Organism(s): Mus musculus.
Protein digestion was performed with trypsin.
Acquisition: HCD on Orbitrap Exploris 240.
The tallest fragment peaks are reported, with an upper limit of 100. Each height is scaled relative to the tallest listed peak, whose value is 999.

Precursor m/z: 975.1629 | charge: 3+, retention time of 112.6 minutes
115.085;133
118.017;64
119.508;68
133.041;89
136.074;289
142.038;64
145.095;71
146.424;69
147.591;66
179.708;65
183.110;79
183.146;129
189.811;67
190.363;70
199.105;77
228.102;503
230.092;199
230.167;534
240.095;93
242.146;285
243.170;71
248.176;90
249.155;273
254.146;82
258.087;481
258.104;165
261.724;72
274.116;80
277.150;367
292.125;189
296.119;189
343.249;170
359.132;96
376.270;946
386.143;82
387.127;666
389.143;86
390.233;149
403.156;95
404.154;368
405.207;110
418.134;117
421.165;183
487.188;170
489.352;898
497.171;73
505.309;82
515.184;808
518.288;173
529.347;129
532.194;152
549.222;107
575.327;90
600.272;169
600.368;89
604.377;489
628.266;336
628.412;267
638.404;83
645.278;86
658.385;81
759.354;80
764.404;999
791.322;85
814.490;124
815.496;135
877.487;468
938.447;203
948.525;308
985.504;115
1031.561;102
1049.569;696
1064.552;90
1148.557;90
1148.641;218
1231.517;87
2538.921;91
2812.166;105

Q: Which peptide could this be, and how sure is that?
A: YLLQYQEPIPC[+57.0215]EQLVTALC[+57.0215]DIK[+229.1629] - very strong, 99%

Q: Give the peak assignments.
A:
* 376.270 = y1
* 489.352 = y2
* 604.377 = y3
* 764.404 = y4
* 877.487 = y5
* 948.525 = y6
* 1049.569 = y7
* 1148.641 = y8
* 277.150 = b2
* 390.233 = b3
* 518.288 = b4
* 938.447 = b7
* 1031.561 = y7-H2O
* 249.155 = a2
* 230.092 = PC[+57.0215]-CO internal
* 240.095 = QE-H2O internal
* 242.146 = LQ internal
* 258.087 = PC[+57.0215] internal
* 258.104 = QE internal
* 274.116 = LC[+57.0215] internal
* 292.125 = QY internal
* 387.127 = PC[+57.0215]E internal
* 389.143 = LC[+57.0215]D internal
* 403.156 = YQE-H2O internal
* 405.207 = LQY internal
* 418.134 = C[+57.0215]EQ internal
* 421.165 = YQE internal
* 515.184 = PC[+57.0215]EQ internal
* 549.222 = QYQE internal
* 628.266 = PC[+57.0215]EQL internal
* 133.041 = imm. C(cam)
* 136.074 = imm. Y
* 230.167 = cleaved tag

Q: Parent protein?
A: Proteasome subunit alpha type-4 (Psma4, Q9R1P0), residues 97 to 118.

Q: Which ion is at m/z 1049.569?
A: You are looking at y7 at m/z 1049.569, which corresponds to the last 7 residues (TALCDIK), charge 1+.

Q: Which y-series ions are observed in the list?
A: y1, y2, y3, y4, y5, y6, y7 and y8.